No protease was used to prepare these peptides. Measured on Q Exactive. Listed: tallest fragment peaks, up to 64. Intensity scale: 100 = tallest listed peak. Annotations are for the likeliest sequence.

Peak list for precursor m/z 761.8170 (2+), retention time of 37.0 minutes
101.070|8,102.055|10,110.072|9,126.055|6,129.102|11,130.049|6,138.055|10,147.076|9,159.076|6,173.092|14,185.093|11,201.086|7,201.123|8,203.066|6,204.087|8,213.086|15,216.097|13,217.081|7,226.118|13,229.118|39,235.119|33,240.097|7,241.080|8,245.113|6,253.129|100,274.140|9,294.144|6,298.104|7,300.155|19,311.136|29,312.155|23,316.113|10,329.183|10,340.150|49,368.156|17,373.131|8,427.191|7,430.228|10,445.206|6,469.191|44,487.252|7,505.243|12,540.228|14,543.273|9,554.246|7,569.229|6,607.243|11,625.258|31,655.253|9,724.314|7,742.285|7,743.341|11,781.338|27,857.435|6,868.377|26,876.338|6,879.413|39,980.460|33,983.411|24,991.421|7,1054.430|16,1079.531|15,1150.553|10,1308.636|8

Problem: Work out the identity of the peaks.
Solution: y2 +PH at 253.129, y3 +D at 368.156, y5 +EQ at 625.258, y6 +V at 724.314, y7 +G at 781.338, y8 +S at 868.377, y9 +D at 983.411, y10 +A at 1054.430, b2 +[Gln->pyro-Glu]-QE at 241.080, b3 +V at 340.150, b4 +E at 469.191, b5 +A at 540.228, b6 +D at 655.253, b7 +S at 742.285, y2-H2O at 235.119, y5-H2O at 607.243, a2 at 213.086, a3 at 312.155, int EA-CO at 173.092, int EA at 201.086, int EV-CO at 201.123, int DS at 203.066, int EV at 229.118, int EAD-H2O at 298.104, int VEA at 300.155, int EAD at 316.113, int EQD at 373.131, immonium Q at 101.070, immonium E at 102.055, immonium H at 110.072

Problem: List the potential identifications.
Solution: [Gln->pyro-Glu]-QEVEADSGVEQDPH
How sure: 99%

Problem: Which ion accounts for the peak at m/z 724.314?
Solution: That peak, m/z 724.314, is y6: the last 6 residues (VEQDPH), charge 1+.